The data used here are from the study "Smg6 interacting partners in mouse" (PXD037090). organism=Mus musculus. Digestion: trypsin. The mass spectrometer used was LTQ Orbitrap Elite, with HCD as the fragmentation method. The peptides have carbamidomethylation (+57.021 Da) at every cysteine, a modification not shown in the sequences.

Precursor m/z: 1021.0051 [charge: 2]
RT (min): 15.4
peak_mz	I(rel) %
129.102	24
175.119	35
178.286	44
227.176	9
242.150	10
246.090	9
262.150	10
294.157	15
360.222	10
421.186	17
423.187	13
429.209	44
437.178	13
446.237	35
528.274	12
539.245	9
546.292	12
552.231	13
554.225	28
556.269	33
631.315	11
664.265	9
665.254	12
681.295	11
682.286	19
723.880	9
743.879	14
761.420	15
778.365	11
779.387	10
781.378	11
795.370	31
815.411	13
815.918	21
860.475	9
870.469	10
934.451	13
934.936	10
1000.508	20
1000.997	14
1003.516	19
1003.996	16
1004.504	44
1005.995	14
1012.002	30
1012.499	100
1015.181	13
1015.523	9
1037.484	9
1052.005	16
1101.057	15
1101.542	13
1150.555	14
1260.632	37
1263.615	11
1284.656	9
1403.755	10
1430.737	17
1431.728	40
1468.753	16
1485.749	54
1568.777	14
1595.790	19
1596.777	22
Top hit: NMGPRPGAPSQGLFGQPSSR (fairly confident)
Modified residues: none
Molecular formula: C86H137N29O27S
Theoretical neutral mass: 2039.9959 Da
Mass error: -0.1 ppm
Backbone bonds with an ion: 9 of 19
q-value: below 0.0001
Source protein: Nuclear receptor coactivator 5 (Ncoa5, Q91W39)
Organism: Mus musculus
Neutral mass: 2039.996 Da
Order not shown by the fragments: N1-M2, G3-R5, P6-A8, P9-G12, G15-Q16, P17-S18
Ion assignments: y1+ = 175.119; b2+ = 246.090; y2+ = 262.150; y4-NH3+ = 429.209; y4+ = 446.237; a5+ = 528.274; b5-NH3+ = 539.245; b5+ = 556.269; y6+ = 631.315; b8+ = 781.378; precursor-H2O++ = 1012.002; precursor-NH3++ = 1012.499; b12+ = 1150.555; y12+ = 1260.632; b13+ = 1263.615; y15+ = 1485.749; b16+ = 1595.790